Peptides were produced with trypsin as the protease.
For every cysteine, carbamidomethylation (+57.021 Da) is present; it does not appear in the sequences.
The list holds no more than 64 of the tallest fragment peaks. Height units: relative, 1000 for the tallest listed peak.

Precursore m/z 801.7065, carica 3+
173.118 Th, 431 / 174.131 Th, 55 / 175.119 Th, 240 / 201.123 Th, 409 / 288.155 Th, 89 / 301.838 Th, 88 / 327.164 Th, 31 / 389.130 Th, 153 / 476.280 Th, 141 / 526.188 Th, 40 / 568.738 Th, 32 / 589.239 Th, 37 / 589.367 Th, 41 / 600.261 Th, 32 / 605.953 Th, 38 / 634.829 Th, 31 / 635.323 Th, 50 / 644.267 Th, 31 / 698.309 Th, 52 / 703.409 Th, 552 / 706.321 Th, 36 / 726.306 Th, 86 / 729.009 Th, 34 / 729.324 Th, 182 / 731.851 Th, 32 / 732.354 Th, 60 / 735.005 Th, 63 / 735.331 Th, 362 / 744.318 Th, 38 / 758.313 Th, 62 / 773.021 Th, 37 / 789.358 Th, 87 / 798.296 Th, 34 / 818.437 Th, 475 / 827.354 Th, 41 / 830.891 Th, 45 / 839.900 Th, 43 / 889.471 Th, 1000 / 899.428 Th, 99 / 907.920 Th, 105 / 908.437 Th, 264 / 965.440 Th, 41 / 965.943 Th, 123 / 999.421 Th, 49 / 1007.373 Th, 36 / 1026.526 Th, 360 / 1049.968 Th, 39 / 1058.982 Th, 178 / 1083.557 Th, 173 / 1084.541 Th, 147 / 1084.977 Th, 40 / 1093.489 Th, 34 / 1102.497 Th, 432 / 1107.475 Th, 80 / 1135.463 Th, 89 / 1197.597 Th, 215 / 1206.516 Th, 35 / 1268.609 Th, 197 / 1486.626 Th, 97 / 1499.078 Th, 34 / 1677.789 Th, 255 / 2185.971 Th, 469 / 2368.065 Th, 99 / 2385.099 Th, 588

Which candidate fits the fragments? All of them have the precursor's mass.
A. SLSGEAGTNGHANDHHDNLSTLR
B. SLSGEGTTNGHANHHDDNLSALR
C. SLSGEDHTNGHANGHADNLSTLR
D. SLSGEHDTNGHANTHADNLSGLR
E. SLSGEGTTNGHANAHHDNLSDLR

(C)

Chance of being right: 99%
Matched peaks:
175.119 → y1
201.123 → b2
288.155 → b3
327.164 → b4-H2O
389.130 → int(SGED)
476.280 → y4
589.239 → b6
589.367 → y5
634.829 → y12²⁺
698.309 → a7
703.409 → y6
726.306 → b7
731.851 → y14²⁺
735.005 → y21³⁺
818.437 → y7
827.354 → b8
830.891 → y16-NH3²⁺
889.471 → y8
899.428 → y17-NH3²⁺
907.920 → y17²⁺
965.440 → y18²⁺
999.421 → b20-NH3²⁺
1026.526 → y9
1049.968 → y20-NH3²⁺
1083.557 → y10
1093.489 → y21-NH3²⁺
1107.475 → a11
1135.463 → b11
1197.597 → y11
1206.516 → b12
1268.609 → y12
1677.789 → y16
2185.971 → y21-NH3